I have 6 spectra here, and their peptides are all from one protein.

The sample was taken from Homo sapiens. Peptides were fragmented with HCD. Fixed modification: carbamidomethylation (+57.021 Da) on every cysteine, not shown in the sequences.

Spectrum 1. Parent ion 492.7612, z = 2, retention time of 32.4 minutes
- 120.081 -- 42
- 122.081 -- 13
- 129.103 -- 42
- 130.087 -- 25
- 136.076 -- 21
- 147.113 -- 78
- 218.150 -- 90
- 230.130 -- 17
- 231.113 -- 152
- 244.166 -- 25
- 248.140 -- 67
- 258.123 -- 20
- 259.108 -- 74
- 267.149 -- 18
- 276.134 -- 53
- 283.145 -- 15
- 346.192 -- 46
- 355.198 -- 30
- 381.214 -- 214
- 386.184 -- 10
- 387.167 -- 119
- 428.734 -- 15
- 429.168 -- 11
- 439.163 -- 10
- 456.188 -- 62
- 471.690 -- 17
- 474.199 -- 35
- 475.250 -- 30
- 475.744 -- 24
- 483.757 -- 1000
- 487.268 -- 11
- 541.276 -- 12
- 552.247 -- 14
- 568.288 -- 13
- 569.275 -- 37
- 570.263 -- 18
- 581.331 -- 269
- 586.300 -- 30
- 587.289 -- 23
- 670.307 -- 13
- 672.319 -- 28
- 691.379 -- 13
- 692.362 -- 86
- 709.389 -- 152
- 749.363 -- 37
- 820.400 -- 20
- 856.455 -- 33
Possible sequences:
1. QFQSIYAK, probability 0.99
What each peak is:
- 120.081 -- 42 Imm-F
- 122.081 -- 13 ?
- 129.103 -- 42 y1-H2O
- 130.087 -- 25 y1-NH3
- 136.076 -- 21 Imm-Y
- 147.113 -- 78 y1
- 218.150 -- 90 y2
- 230.130 -- 17 ?
- 231.113 -- 152 ?
- 244.166 -- 25 ?
- 248.140 -- 67 a2
- 258.123 -- 20 b2-H2O
- 259.108 -- 74 b2-NH3
- 267.149 -- 18 ?
- 276.134 -- 53 b2
- 283.145 -- 15 ?
- 346.192 -- 46 y6-H2O++
- 355.198 -- 30 y6++
- 381.214 -- 214 y3
- 386.184 -- 10 b3-H2O
- 387.167 -- 119 b3-NH3
- 428.734 -- 15 y7++
- 429.168 -- 11 ?
- 439.163 -- 10 ?
- 456.188 -- 62 ?
- 471.690 -- 17 ?
- 474.199 -- 35 b4-NH3
- 475.250 -- 30 ?
- 475.744 -- 24 ?
- 483.757 -- 1000 precursor-H2O++
- 487.268 -- 11 ?
- 541.276 -- 12 ?
- 552.247 -- 14 ?
- 568.288 -- 13 ?
- 569.275 -- 37 ?
- 570.263 -- 18 ?
- 581.331 -- 269 y5
- 586.300 -- 30 b5-H2O
- 587.289 -- 23 b5-NH3
- 670.307 -- 13 ?
- 672.319 -- 28 ?
- 691.379 -- 13 y6-H2O
- 692.362 -- 86 y6-NH3
- 709.389 -- 152 y6
- 749.363 -- 37 b6-H2O
- 820.400 -- 20 b7-H2O
- 856.455 -- 33 y7

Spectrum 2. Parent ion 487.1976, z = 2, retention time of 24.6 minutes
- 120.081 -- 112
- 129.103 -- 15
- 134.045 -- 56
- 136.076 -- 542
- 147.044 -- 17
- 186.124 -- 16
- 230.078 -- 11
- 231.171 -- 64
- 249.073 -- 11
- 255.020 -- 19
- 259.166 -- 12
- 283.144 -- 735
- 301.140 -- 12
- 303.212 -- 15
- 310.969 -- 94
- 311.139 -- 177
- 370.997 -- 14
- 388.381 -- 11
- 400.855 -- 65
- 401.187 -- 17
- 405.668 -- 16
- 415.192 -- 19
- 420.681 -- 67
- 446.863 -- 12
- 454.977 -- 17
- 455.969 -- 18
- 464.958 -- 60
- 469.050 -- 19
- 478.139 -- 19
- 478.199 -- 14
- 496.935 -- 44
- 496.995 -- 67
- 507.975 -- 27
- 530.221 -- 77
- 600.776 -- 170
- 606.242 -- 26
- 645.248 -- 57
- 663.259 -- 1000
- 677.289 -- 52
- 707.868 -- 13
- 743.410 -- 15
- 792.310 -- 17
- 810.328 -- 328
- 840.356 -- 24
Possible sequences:
1. YFGKNDDD, probability 0.99
What each peak is:
- 120.081 -- 112 Imm-F
- 129.103 -- 15 ?
- 134.045 -- 56 y1
- 136.076 -- 542 Imm-Y
- 147.044 -- 17 ?
- 186.124 -- 16 int(GK)
- 230.078 -- 11 int(ND)
- 231.171 -- 64 ?
- 249.073 -- 11 y2
- 255.020 -- 19 ?
- 259.166 -- 12 ?
- 283.144 -- 735 a2
- 301.140 -- 12 ?
- 303.212 -- 15 ?
- 310.969 -- 94 ?
- 311.139 -- 177 b2
- 370.997 -- 14 ?
- 388.381 -- 11 ?
- 400.855 -- 65 ?
- 401.187 -- 17 ?
- 405.668 -- 16 y7++
- 415.192 -- 19 int(GKND)
- 420.681 -- 67 b7++
- 446.863 -- 12 ?
- 454.977 -- 17 ?
- 455.969 -- 18 ?
- 464.958 -- 60 ?
- 469.050 -- 19 ?
- 478.139 -- 19 y4
- 478.199 -- 14 precursor-H2O++
- 496.935 -- 44 ?
- 496.995 -- 67 ?
- 507.975 -- 27 ?
- 530.221 -- 77 ?
- 600.776 -- 170 ?
- 606.242 -- 26 y5
- 645.248 -- 57 y6-H2O
- 663.259 -- 1000 y6
- 677.289 -- 52 ?
- 707.868 -- 13 ?
- 743.410 -- 15 ?
- 792.310 -- 17 y7-H2O
- 810.328 -- 328 y7
- 840.356 -- 24 b7

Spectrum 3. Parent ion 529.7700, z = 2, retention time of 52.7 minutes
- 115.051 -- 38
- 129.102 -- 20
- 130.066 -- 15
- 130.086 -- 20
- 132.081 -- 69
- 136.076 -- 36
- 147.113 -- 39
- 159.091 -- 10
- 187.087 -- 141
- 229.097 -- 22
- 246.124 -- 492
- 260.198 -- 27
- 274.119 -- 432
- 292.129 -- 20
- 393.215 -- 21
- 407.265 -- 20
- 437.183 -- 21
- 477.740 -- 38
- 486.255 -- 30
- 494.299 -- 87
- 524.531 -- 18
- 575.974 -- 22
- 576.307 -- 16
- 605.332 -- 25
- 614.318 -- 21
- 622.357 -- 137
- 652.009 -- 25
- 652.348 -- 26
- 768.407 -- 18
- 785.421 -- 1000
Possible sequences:
1. SWYQSFLK, probability 0.99
What each peak is:
- 115.051 -- 38 ?
- 129.102 -- 20 y1-H2O
- 130.066 -- 15 ?
- 130.086 -- 20 y1-NH3
- 132.081 -- 69 ?
- 136.076 -- 36 Imm-Y
- 147.113 -- 39 y1
- 159.091 -- 10 Imm-W
- 187.087 -- 141 ?
- 229.097 -- 22 ?
- 246.124 -- 492 a2
- 260.198 -- 27 y2
- 274.119 -- 432 b2
- 292.129 -- 20 int(YQ)
- 393.215 -- 21 y6++
- 407.265 -- 20 y3
- 437.183 -- 21 b3
- 477.740 -- 38 y7-NH3++
- 486.255 -- 30 y7++
- 494.299 -- 87 y4
- 524.531 -- 18 ?
- 575.974 -- 22 ?
- 576.307 -- 16 ?
- 605.332 -- 25 y5-NH3
- 614.318 -- 21 ?
- 622.357 -- 137 y5
- 652.009 -- 25 ?
- 652.348 -- 26 ?
- 768.407 -- 18 ?
- 785.421 -- 1000 y6

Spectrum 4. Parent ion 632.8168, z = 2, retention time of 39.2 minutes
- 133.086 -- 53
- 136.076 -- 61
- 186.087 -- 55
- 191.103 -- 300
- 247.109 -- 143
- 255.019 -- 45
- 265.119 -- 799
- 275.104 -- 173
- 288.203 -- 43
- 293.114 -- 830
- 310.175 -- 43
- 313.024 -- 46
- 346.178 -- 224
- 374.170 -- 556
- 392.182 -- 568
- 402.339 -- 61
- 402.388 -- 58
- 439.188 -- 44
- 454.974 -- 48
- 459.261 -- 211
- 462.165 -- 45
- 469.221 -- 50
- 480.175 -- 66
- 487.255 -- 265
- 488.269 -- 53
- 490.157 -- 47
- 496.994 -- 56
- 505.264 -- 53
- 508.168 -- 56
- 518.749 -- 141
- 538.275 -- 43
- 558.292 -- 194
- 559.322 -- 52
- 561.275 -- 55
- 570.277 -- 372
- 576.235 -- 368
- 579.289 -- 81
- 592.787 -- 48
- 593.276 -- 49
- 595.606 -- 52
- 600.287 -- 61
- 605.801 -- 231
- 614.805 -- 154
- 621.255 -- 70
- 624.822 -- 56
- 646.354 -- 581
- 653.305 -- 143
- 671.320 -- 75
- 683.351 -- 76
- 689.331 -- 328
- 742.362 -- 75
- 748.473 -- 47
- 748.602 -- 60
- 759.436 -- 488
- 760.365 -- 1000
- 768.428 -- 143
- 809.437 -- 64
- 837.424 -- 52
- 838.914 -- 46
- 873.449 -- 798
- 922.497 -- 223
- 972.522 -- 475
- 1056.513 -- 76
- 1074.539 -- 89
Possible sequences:
1. EYVIALHM(+15.99)TTA, probability 0.99
What each peak is:
- 133.086 -- 53 ?
- 136.076 -- 61 Imm-Y
- 186.087 -- 55 ?
- 191.103 -- 300 y2
- 247.109 -- 143 ?
- 255.019 -- 45 ?
- 265.119 -- 799 a2
- 275.104 -- 173 b2-H2O
- 288.203 -- 43 ?
- 293.114 -- 830 b2
- 310.175 -- 43 ?
- 313.024 -- 46 ?
- 346.178 -- 224 ?
- 374.170 -- 556 b3-H2O
- 392.182 -- 568 b3
- 402.339 -- 61 ?
- 402.388 -- 58 ?
- 439.188 -- 44 y4
- 454.974 -- 48 ?
- 459.261 -- 211 ?
- 462.165 -- 45 ?
- 469.221 -- 50 int(ALHM(+15.99))
- 480.175 -- 66 ?
- 487.255 -- 265 b4-H2O
- 488.269 -- 53 ?
- 490.157 -- 47 ?
- 496.994 -- 56 ?
- 505.264 -- 53 b4
- 508.168 -- 56 ?
- 518.749 -- 141 ?
- 538.275 -- 43 ?
- 558.292 -- 194 b5-H2O
- 559.322 -- 52 ?
- 561.275 -- 55 ?
- 570.277 -- 372 ?
- 576.235 -- 368 y5
- 579.289 -- 81 b10-H2O++
- 592.787 -- 48 ?
- 593.276 -- 49 ?
- 595.606 -- 52 ?
- 600.287 -- 61 ?
- 605.801 -- 231 ?
- 614.805 -- 154 ?
- 621.255 -- 70 ?
- 624.822 -- 56 ?
- 646.354 -- 581 ?
- 653.305 -- 143 ?
- 671.320 -- 75 y6-H2O
- 683.351 -- 76 ?
- 689.331 -- 328 y6
- 742.362 -- 75 y7-H2O
- 748.473 -- 47 ?
- 748.602 -- 60 ?
- 759.436 -- 488 ?
- 760.365 -- 1000 y7
- 768.428 -- 143 ?
- 809.437 -- 64 ?
- 837.424 -- 52 ?
- 838.914 -- 46 ?
- 873.449 -- 798 y8
- 922.497 -- 223 ?
- 972.522 -- 475 y9
- 1056.513 -- 76 b9-H2O
- 1074.539 -- 89 b9

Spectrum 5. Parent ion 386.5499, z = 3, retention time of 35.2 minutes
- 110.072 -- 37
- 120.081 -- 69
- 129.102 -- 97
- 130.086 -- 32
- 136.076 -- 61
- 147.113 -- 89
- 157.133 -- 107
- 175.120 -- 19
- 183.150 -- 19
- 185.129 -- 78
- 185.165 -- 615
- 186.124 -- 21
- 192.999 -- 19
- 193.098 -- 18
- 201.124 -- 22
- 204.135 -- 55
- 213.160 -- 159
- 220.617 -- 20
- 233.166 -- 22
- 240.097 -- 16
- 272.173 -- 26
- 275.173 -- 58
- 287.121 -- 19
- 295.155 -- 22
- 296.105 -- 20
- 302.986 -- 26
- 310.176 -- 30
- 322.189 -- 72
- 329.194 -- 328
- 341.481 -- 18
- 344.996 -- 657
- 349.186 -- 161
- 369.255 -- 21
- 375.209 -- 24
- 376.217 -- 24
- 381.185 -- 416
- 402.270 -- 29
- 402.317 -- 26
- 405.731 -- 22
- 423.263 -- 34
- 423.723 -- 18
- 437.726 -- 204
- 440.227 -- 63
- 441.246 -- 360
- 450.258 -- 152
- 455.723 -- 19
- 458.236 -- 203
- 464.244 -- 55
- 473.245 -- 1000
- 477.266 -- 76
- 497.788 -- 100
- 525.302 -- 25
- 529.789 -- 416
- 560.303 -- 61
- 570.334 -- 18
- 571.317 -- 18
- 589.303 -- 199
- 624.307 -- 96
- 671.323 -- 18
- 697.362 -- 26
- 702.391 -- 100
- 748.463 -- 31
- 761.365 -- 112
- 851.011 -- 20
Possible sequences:
1. VIALHM(+15.99)TTAGK, probability 0.99
What each peak is:
- 110.072 -- 37 Imm-H
- 120.081 -- 69 ?
- 129.102 -- 97 y1-H2O
- 130.086 -- 32 y1-NH3
- 136.076 -- 61 ?
- 147.113 -- 89 y1
- 157.133 -- 107 int(IA-CO)
- 175.120 -- 19 ?
- 183.150 -- 19 ?
- 185.129 -- 78 int(IA)
- 185.165 -- 615 a2
- 186.124 -- 21 y2-H2O
- 192.999 -- 19 ?
- 193.098 -- 18 ?
- 201.124 -- 22 ?
- 204.135 -- 55 y2
- 213.160 -- 159 b2
- 220.617 -- 20 ?
- 233.166 -- 22 ?
- 240.097 -- 16 ?
- 272.173 -- 26 ?
- 275.173 -- 58 y3
- 287.121 -- 19 ?
- 295.155 -- 22 ?
- 296.105 -- 20 ?
- 302.986 -- 26 ?
- 310.176 -- 30 ?
- 322.189 -- 72 int(ALH)
- 329.194 -- 328 ?
- 341.481 -- 18 ?
- 344.996 -- 657 ?
- 349.186 -- 161 y7-CH4SO++
- 369.255 -- 21 ?
- 375.209 -- 24 ?
- 376.217 -- 24 y4
- 381.185 -- 416 y7++
- 402.270 -- 29 ?
- 402.317 -- 26 ?
- 405.731 -- 22 y8-CH4SO++
- 423.263 -- 34 ?
- 423.723 -- 18 ?
- 437.726 -- 204 y8++
- 440.227 -- 63 ?
- 441.246 -- 360 y9-CH4SO++
- 450.258 -- 152 ?
- 455.723 -- 19 ?
- 458.236 -- 203 ?
- 464.244 -- 55 y9-H2O++
- 473.245 -- 1000 y9++
- 477.266 -- 76 y5
- 497.788 -- 100 y10-CH4SO++
- 525.302 -- 25 ?
- 529.789 -- 416 y10++
- 560.303 -- 61 y6-CH4SO
- 570.334 -- 18 ?
- 571.317 -- 18 ?
- 589.303 -- 199 ?
- 624.307 -- 96 y6
- 671.323 -- 18 ?
- 697.362 -- 26 y7-CH4SO
- 702.391 -- 100 ?
- 748.463 -- 31 ?
- 761.365 -- 112 y7
- 851.011 -- 20 ?

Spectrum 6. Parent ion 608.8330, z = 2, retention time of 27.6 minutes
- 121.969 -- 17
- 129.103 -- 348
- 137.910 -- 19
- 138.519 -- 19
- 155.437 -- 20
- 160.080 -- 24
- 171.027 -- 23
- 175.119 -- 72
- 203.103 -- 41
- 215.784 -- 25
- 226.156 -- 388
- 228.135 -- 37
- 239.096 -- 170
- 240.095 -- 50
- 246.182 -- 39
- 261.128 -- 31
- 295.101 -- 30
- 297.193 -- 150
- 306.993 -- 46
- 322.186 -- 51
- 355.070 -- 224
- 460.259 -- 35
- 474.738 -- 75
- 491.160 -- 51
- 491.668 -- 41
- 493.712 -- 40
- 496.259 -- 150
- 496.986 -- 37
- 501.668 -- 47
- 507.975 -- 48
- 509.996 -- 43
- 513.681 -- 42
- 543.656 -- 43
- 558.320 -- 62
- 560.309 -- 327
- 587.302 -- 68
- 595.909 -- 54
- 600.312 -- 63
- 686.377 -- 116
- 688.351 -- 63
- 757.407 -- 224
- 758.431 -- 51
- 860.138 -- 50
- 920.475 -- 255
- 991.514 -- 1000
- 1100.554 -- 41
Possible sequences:
1. PKAYAQHVFR, probability 0.99
What each peak is:
- 121.969 -- 17 ?
- 129.103 -- 348 ?
- 137.910 -- 19 ?
- 138.519 -- 19 ?
- 155.437 -- 20 ?
- 160.080 -- 24 ?
- 171.027 -- 23 ?
- 175.119 -- 72 y1
- 203.103 -- 41 ?
- 215.784 -- 25 ?
- 226.156 -- 388 b2
- 228.135 -- 37 ?
- 239.096 -- 170 ?
- 240.095 -- 50 ?
- 246.182 -- 39 ?
- 261.128 -- 31 ?
- 295.101 -- 30 ?
- 297.193 -- 150 b3
- 306.993 -- 46 ?
- 322.186 -- 51 y2
- 355.070 -- 224 ?
- 460.259 -- 35 b4
- 474.738 -- 75 ?
- 491.160 -- 51 ?
- 491.668 -- 41 ?
- 493.712 -- 40 ?
- 496.259 -- 150 y8++
- 496.986 -- 37 ?
- 501.668 -- 47 ?
- 507.975 -- 48 ?
- 509.996 -- 43 ?
- 513.681 -- 42 ?
- 543.656 -- 43 ?
- 558.320 -- 62 y4
- 560.309 -- 327 y9++
- 587.302 -- 68 ?
- 595.909 -- 54 ?
- 600.312 -- 63 ?
- 686.377 -- 116 y5
- 688.351 -- 63 ?
- 757.407 -- 224 y6
- 758.431 -- 51 ?
- 860.138 -- 50 ?
- 920.475 -- 255 y7
- 991.514 -- 1000 y8
- 1100.554 -- 41 ?

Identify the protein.
Recoverin (RCVRN, P35243).

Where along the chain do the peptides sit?
SWYQSFLK (30-37), QFQSIYAK (48-55), PKAYAQHVFR (62-71), EYVIALHMTTA (85-95), VIALHMTTAGK (87-97), YFGKNDDD (158-165).

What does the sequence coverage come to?
24% of the sequence (47 out of 200 residues).